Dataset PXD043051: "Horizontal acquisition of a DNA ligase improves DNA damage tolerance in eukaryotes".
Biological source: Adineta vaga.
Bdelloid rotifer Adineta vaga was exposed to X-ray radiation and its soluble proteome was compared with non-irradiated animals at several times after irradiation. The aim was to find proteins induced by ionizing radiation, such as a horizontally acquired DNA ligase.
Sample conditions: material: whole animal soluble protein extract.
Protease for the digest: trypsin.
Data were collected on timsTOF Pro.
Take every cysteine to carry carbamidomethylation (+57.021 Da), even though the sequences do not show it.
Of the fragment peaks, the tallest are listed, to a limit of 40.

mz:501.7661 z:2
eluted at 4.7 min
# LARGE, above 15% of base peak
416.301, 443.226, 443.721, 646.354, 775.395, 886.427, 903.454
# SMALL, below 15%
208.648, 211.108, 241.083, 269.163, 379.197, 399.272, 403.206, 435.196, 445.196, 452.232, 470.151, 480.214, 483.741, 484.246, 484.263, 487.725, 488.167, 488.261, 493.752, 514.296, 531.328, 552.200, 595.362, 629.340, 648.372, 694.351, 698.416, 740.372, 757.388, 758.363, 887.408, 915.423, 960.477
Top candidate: VQEDDLKR [high, 99%]
PTMs: none
Calculated mass: 1001.5142 Da
Backbone bonds with an ion: 5 of 7
Measured neutral mass: 1001.518 Da
Fragment annotation: 211.108 b_2-NH3, 379.197 y_6-H2O^2, 399.272 y_3-NH3, 416.301 y_3, 443.226 y_7-H2O^2, 443.721 y_7-NH3^2, 452.232 y_7^2, 488.167 QEDD internal, 514.296 y_4-NH3, 531.328 y_4, 646.354 y_5, 757.388 y_6-H2O, 758.363 y_6-NH3, 775.395 y_6, 886.427 y_7-NH3, 903.454 y_7